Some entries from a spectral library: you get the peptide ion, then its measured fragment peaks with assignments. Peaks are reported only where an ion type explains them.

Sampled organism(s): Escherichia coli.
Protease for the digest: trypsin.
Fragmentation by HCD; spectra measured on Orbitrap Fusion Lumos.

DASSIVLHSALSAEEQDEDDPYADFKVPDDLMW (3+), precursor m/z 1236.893
{205.098, 25} "y1", {328.115, 14} "internal-DDP", {336.139, 31} "y2", {441.199, 17} "internal-PDDL", {447.189, 8} "internal-DPYA", {572.240, 21} "internal-PDDLM", {776.331, 73} "y6", {798.880, 6} "y13(2+)",
{799.376, 8} "y13(2+) 13C", {875.399, 16} "y7", {1003.494, 10} "y8", {1056.967, 13} "b20(2+)", {1094.587, 29} "b11", {1099.968, 7} "y18(2+)", {1150.564, 14} "y9", {1181.617, 11} "b12",
{1187.028, 7} "b22(2+)", {1222.543, 9} "b23(2+)", {1223.049, 19} "b23(2+) 13C", {1229.016, 6} "y20(2+)", {1231.223, 13} "precursor-17(3+)", {1234.639, 8} "b13-18", {1252.656, 9} "b13", {1265.590, 11} "y10",
{1280.059, 13} "b24(2+)", {1308.047, 7} "y22(2+)", {1336.628, 13} "y11", {1353.593, 15} "b25(2+)", {1381.701, 14} "b14", {1417.642, 16} "b26(2+)", {1458.167, 10} "b27-18(2+)", {1467.175, 100} "b27(2+)",
{1510.743, 13} "b15", {1596.744, 20} "y13", {1630.727, 10} "b30(2+)", {1638.798, 7} "b16", {1687.268, 16} "b31(2+)", {1687.773, 52} "b31(2+) 13C", {1752.792, 11} "b32(2+)", {1753.293, 39} "y31-17(2+)"
Estimated confidence: 99%

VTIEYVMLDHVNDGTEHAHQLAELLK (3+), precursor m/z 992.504
{173.129, 29} "a2", {201.124, 45} "b2", {260.198, 18} "y2", {296.198, 46} "b3-18", {344.183, 15} "internal-TIE", {373.282, 14} "y3", {415.256, 14} "a4", {443.252, 25} "b4",
{580.335, 16} "y10(2+)", {588.305, 21} "b5-18", {606.316, 24} "b5", {687.374, 14} "b6-18", {705.384, 18} "b6", {723.892, 54} "y13(2+)", {838.428, 15} "y15(2+)", {887.961, 26} "y16(2+)",
{888.105, 18} "y23(3+)", {925.800, 42} "y24(3+)", {951.565, 41} "y8", {956.491, 73} "y17(2+)", {959.479, 20} "y25(3+)", {986.501, 15} "precursor-18(3+)", {986.835, 45} "precursor-17(3+)", {1012.977, 17} "b18(2+)",
{1014.004, 48} "y18(2+)", {1014.506, 67} "y18(2+) 13C", {1022.603, 23} "y9", {1070.547, 69} "y19(2+)", {1081.502, 21} "b19(2+)", {1127.060, 15} "y20-18(2+)", {1136.066, 100} "y20(2+)", {1185.601, 87} "y21(2+)",
{1237.592, 21} "b22(2+)", {1267.132, 41} "y22(2+)", {1267.635, 87} "y22(2+) 13C", {1302.120, 19} "b23(2+)", {1302.618, 38} "b23(2+) 13C", {1331.655, 37} "y23(2+)", {1358.660, 17} "b24(2+)", {1388.198, 24} "y24(2+)",
{1446.776, 21} "y13", {1529.735, 28} "b13", {1675.845, 14} "y15"
Estimated confidence: 99%

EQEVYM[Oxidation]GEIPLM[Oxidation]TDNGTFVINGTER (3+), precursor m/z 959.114
{175.120, 4} "y1", {183.150, 5} "internal-IP-28", {211.145, 3} "internal-IP", {240.099, 8} "b2-18", {258.109, 4} "b2", {358.181, 13} "internal-PLM[Oxidation]", {369.142, 10} "b3-18", {387.152, 7} "b3",
{447.192, 3} "internal-M[Oxidation]GEI", {462.232, 10} "y4", {468.211, 8} "b4-18", {486.221, 6} "b4", {497.172, 8} "internal-YM[Oxidation]GE", {574.256, 8} "internal-PLM[Oxidation]TD", {576.276, 31} "y5", {631.275, 4} "b5-18",
{649.285, 4} "b5", {688.299, 5} "internal-PLM[Oxidation]TDN", {689.360, 29} "y6", {778.310, 5} "b6-18", {785.865, 4} "y14(2+)", {788.429, 24} "y7", {796.321, 7} "b6", {858.934, 6} "y16-64(2+)",
{881.928, 15} "y16-18(2+)", {882.424, 22} "y16-17(2+)", {890.933, 100} "y16(2+)", {935.497, 28} "y8", {947.476, 12} "y17(2+)", {953.107, 14} "precursor-18(3+)", {964.373, 7} "b8-18", {982.384, 21} "b8",
{1036.549, 13} "y9", {1040.510, 4} "y19(2+)", {1067.473, 5} "a9", {1077.457, 11} "b9-18", {1093.566, 17} "y10", {1095.468, 67} "b9", {1114.024, 4} "y20(2+)", {1195.557, 4} "y21(2+)",
{1196.057, 8} "y21(2+) 13C", {1207.609, 15} "y11", {1305.607, 6} "b11", {1322.637, 11} "y12", {1406.663, 4} "y13-17", {1423.684, 15} "y13", {1763.840, 3} "y16-17", {1780.854, 5} "y16"
Estimated confidence: 99%

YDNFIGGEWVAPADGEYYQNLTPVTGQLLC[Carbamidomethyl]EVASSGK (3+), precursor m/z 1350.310
{279.099, 4} "b2", {291.167, 5} "y3", {378.200, 14} "y4", {449.237, 14} "y5", {540.212, 4} "b4", {548.308, 4} "y6", {677.348, 7} "y7", {764.891, 5} "y15-17(2+)",
{773.403, 39} "y15(2+)", {823.927, 21} "y16(2+)", {837.380, 14} "y8", {879.352, 5} "b8-17", {896.383, 6} "b8", {950.464, 12} "y9", {1063.549, 6} "y10", {1064.550, 6} "y10 13C",
{1082.459, 8} "b9", {1083.057, 4} "y20(2+)", {1164.503, 13} "b10-17", {1181.530, 35} "b10", {1234.554, 10} "b11-18", {1235.537, 10} "b11-17", {1248.628, 20} "y12", {1252.563, 83} "b11",
{1344.301, 48} "precursor-18(3+)", {1390.663, 16} "y26-17(2+)", {1399.172, 81} "y26(2+)", {1426.187, 6} "y27-17(2+)", {1434.693, 41} "y27(2+)", {1475.724, 5} "y28-17(2+)", {1545.798, 100} "y15", {1646.845, 24} "y16"
Estimated confidence: 99%